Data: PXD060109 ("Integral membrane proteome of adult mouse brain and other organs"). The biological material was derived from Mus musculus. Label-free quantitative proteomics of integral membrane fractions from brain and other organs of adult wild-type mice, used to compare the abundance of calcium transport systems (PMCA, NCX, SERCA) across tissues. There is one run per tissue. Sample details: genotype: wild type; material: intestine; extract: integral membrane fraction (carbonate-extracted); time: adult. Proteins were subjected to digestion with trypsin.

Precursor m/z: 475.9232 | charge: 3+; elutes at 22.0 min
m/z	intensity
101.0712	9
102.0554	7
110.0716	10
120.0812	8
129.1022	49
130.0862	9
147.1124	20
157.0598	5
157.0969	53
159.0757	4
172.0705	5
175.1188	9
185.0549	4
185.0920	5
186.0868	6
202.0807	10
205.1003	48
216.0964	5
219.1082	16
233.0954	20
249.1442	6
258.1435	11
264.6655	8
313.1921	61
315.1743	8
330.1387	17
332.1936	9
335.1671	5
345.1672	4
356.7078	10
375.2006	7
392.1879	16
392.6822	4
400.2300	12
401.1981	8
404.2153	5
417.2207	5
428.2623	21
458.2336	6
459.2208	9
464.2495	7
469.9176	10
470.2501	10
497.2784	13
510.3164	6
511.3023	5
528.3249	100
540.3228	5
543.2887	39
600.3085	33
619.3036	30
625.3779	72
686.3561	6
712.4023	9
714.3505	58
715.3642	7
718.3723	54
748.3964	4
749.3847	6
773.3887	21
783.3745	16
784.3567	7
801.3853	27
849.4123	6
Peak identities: 528.3249 y4+ | 625.3779 y5+ | 313.1921 y5++ | 714.3505 b7+ | 157.0969 int(SP-CO) | 129.1022 y1-H2O+ | 543.2887 b5+ | 600.3085 b6+ | 801.3853 b8+ | 428.2623 b4+ | 773.3887 a8+ | 147.1124 y1+ | 392.1879 b8-H2O++ | 783.3745 b8-H2O+ | 470.2501 precursor-NH3+++ | 202.0807 int(NS) | 469.9176 precursor-H2O+++ | 356.7078 y6++ | 101.0712 Q immonium | 712.4023 y6+ | 130.0862 y1-NH3+ | 315.1743 b3+ | 401.1981 b8++ | 264.6655 y4++ | 784.3567 b8-NH3+ | 510.3164 y4-H2O+ | 686.3561 a7+ | 511.3023 y4-NH3+ | 172.0705 int(GN) | 185.0920 int(SP) | 159.0757 int(GT) | 392.6822 b8-NH3++
Match: RGTLDGNSPPQRK
Assignment confidence: 99%
Mods: none
Molecular formula: C58H100N22O20
Precursor error: -0.5 ppm
Intensity explained: 66%
Bonds covered: 8 of 12
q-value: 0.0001
Source protein: Hephaestin (Heph, Q9Z0Z4)
Precursor neutral mass: 1424.748 Da
Stretches of unproven order: R1-T3, P10-R12